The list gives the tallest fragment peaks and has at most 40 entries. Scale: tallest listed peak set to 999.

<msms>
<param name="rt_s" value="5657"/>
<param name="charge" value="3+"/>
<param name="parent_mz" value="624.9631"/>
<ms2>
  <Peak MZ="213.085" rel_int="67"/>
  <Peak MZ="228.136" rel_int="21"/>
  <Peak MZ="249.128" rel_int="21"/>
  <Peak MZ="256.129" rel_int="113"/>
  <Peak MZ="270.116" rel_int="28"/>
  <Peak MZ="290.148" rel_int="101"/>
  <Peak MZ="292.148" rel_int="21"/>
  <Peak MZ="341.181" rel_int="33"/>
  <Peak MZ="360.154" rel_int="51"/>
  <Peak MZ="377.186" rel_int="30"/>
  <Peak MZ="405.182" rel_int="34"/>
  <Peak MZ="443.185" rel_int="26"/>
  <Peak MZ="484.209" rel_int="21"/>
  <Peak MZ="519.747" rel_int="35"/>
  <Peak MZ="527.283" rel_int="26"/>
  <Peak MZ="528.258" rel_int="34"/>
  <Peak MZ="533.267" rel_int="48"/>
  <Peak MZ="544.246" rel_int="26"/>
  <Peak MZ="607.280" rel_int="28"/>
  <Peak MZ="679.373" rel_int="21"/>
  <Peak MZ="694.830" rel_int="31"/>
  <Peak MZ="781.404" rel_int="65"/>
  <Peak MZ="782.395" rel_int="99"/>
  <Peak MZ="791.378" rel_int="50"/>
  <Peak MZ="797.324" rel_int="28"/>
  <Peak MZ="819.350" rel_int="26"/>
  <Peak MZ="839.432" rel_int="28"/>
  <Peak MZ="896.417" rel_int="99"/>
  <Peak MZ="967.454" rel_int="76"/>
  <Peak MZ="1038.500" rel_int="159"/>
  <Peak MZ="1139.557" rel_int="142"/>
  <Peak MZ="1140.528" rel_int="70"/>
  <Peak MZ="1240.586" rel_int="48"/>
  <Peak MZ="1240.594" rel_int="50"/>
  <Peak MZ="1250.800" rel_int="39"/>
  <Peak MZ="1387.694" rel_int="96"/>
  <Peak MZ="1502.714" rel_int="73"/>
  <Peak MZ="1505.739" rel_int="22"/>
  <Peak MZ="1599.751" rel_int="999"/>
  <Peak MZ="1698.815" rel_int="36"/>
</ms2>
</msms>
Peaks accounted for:
256.129  b3-H2O
290.148  y2
405.182  y3
519.747  y9^2+
533.267  y4
781.404  y6
791.378  y14-H2O^2+
896.417  y7
967.454  y8
1038.500  y9
1139.557  y10
1240.586  y11
1502.714  y13
1599.751  y14
1698.815  y15
First choice: SSVPDFTTAADTFKDDR
Confidence: 99%
Modifications: none | Precursor mass error: +7.3 ppm | Share of listed intensity explained: 69% | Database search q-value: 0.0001 | Measured neutral mass: 1871.867 Da

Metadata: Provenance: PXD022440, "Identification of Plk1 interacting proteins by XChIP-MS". organism=Xenopus laevis. Experimental condition: material: chromatin immunoprecipitate from sperm nuclei replicated in egg extract; extract: formaldehyde cross-linked chromatin immunoprecipitation, in-gel tryptic digest. Digestion of the proteins employed trypsin. Acquisition was done on TripleTOF 4600.